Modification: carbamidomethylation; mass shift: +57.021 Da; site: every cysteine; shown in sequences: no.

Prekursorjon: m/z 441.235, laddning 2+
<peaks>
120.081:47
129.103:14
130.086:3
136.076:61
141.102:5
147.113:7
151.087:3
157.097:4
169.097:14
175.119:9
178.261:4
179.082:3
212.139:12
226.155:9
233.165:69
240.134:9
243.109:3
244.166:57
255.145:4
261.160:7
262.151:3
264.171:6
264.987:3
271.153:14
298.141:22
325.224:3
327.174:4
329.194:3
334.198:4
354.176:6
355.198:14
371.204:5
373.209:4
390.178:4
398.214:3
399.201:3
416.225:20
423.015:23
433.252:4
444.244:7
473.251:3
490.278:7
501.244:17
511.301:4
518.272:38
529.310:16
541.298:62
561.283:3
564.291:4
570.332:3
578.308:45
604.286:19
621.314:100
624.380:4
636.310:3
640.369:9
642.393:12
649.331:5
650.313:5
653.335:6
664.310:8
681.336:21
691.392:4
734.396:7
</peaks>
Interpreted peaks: y1 +R 175.119; y2 +S 262.151; y3 +K[Carbamyl] 433.252; y4 +M 564.291; y5 +G 621.314; y6 +I 734.396; b2 +FI 261.160; y3-NH3 416.225; y5-NH3 604.286; a2 233.165; internal-MK[Carbamyl]S 390.178; internal-IGMK[Carbamyl] 473.251; imm(F) 120.081
Peptide: FIGMK[Carbamyl]SR
Confidence: probable, 90%
Modified residues: carbamylation on K5; Intensity explained: 33%; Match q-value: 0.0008; From protein: Argininosuccinate synthase (Ass1, P16460); Position in protein: 273-279; Organism: Mus musculus; Measured neutral mass: 880.455 Da; Residues the ladder does not order: none

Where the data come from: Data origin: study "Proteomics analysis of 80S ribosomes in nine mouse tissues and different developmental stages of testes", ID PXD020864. Organism(s): Mus musculus. Recorded for this sample: material: liver; time: adult; extract: 80S ribosome (monosome) proteins. Protein cleavage by trypsin. The spectra come from Orbitrap Fusion Lumos, and fragmentation was by HCD.